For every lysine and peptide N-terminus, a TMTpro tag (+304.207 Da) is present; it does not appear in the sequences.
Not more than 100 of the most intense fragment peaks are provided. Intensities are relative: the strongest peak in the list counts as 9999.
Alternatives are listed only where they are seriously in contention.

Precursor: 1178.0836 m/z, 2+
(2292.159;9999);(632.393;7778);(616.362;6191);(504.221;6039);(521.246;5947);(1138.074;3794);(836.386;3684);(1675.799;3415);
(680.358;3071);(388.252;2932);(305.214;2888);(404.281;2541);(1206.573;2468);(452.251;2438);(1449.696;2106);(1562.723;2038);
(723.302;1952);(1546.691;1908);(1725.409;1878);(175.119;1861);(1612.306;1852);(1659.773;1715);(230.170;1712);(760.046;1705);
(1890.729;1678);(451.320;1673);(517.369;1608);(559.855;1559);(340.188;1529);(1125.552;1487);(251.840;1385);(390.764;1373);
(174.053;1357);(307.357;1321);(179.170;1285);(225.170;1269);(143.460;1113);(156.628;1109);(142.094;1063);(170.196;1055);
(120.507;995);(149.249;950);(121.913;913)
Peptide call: M(+15.99)LDINNQQLELSDW(+31.99)QR
Confidence: 85%
Elemental formula: C93[13C]7H160N26[15N]2O35S
Theoretical neutral mass: 2354.1497 Da
Error: +1.2 ppm
Bond coverage: 8 of 15
Species: Mus musculus
Observed mass: 2354.153 Da
Order not shown by the fragments: L2-D3, N5-Q7, Q8-E10, S12-D13, W14-Q15
Ions assigned: 175.119: y1, 305.214: tag ion, 452.251: b1, 504.221: y3-NH3, 521.246: y3, 616.362: b3-CH4SO, 680.358: b3, 723.302: y5, 836.386: y6, 1206.573: y9, 1562.723: y12, 1675.799: y13

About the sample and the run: The sample material stems from Mus musculus. Cleavage enzyme: trypsin. The instrument in this experiment was Orbitrap Fusion Lumos.